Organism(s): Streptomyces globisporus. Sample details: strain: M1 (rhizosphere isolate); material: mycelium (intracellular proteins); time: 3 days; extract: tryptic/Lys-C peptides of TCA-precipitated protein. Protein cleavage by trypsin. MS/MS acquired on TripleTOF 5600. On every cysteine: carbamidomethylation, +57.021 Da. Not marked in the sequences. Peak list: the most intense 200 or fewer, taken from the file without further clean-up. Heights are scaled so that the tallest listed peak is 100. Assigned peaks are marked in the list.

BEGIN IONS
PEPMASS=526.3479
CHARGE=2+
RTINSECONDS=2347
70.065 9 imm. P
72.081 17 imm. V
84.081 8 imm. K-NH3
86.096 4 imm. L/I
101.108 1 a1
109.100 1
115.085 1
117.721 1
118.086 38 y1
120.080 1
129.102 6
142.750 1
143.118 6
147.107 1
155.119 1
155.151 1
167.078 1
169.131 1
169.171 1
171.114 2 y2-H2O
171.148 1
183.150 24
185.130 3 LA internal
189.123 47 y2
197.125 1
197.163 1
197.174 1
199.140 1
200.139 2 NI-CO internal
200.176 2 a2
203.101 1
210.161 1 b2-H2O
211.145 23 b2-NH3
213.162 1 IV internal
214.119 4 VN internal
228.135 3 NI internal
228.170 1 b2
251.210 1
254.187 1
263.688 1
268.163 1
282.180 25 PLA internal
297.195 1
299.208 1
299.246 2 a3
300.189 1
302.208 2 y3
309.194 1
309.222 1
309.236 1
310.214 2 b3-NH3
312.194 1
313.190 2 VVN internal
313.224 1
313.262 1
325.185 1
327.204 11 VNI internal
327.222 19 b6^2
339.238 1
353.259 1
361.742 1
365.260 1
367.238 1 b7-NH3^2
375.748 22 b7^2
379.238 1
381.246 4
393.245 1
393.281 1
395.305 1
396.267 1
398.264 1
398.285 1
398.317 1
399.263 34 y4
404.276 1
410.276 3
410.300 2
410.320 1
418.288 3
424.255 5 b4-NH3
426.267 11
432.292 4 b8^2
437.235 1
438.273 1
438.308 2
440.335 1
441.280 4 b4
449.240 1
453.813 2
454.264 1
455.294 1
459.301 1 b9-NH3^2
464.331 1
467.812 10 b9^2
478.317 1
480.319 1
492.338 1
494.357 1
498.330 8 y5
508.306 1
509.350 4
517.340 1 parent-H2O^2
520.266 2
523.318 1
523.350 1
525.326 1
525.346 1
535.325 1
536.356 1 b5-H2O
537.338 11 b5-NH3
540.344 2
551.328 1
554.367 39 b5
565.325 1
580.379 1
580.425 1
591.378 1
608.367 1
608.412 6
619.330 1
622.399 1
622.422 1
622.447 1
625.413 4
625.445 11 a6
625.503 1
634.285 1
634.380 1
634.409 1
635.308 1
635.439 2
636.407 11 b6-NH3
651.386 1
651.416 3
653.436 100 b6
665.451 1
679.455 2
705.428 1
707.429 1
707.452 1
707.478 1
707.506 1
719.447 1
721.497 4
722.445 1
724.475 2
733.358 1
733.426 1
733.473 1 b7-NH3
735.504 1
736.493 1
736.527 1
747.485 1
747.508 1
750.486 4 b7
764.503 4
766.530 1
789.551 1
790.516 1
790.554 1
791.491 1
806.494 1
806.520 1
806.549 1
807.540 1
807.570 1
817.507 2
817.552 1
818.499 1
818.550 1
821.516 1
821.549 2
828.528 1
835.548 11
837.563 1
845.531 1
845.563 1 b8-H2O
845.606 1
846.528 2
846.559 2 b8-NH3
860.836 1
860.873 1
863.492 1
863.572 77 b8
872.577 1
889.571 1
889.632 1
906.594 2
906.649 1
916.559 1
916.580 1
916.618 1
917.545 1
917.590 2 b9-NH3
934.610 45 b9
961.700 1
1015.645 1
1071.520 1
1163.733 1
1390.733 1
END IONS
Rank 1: KVVNIVPLAV
ID confidence: near certain, 99%
Modifications: none | Calculated mass: 1050.6801 Da | Bond coverage: 7 of 9 | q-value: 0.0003 | Source protein: Large ribosomal subunit protein bL27 (rpmA, A0A2U8NT41) | Taxon: Streptomyces globisporus | Measured neutral mass: 1050.681 Da | Stretches of unproven order: K1-V2, V3-N4